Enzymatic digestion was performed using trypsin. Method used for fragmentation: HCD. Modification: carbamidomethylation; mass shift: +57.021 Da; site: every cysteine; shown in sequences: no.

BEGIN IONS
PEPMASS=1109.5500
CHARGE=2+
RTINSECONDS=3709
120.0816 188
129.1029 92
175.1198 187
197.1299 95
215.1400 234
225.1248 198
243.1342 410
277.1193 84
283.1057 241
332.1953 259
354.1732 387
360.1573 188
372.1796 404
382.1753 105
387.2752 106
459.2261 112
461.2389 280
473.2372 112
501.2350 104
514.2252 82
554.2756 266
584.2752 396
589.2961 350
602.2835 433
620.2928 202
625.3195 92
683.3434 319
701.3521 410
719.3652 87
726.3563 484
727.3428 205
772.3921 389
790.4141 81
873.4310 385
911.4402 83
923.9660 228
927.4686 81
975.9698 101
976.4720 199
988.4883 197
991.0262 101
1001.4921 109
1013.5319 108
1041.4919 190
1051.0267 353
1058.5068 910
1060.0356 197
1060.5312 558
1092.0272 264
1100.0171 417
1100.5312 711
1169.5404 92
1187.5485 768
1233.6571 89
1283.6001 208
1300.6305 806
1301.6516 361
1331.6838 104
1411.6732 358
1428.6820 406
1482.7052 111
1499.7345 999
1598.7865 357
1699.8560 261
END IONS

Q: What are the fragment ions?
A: 332.1953 (y3 +NAK), 461.2389 (y4 +E), 589.2961 (y5 +Q), 726.3563 (y6 +H), 873.4310 (y7 +F), 1001.4921 (y8 +Q), 1058.5068 (y9 +G), 1187.5485 (y10 +E), 1300.6305 (y11 +L), 1428.6820 (y12 +Q), 1499.7345 (y13 +A), 1598.7865 (y14 +V), 1699.8560 (y15 +T), 923.9660 (y16^2 +F), 988.4883 (y17^2 +E), 243.1342 (b2 +EL), 372.1796 (b3 +E), 620.2928 (b5 +FT), 719.3652 (b6 +V), 790.4141 (b7 +A), 129.1029 (y1-18), 1041.4919 (y9-17), 1169.5404 (y10-18), 1283.6001 (y11-17), 1411.6732 (y12-17), 1482.7052 (y13-17), 225.1248 (b2-18), 354.1732 (b3-18), 501.2350 (b4-18), 602.2835 (b5-18), 701.3521 (b6-18), 772.3921 (b7-18), 1013.5319 (b9-18), 215.1400 (a2), 1100.5312 (precursor-18^2), 277.1193 (int EF), 120.0816 (imm. F)

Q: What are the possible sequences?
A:
  ELEFTVAQLEGQFHQENAK, near certain

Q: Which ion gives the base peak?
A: The annotation at m/z 1499.7345 is y13, which stands for the last 13 residues (AQLEGQFHQENAK), charge 1+.

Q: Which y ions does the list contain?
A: y3, y4, y5, y6, y7, y8, y9, y10, y11, y12, y13, y14, y15, y16 and y17.

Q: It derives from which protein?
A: KN motif and ankyrin repeat domain-containing protein 4 (KANK4, Q5T7N3), residues 386 to 404.

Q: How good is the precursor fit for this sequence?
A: The m/z should be 1109.5424 in theory, so the error is +6.9 ppm.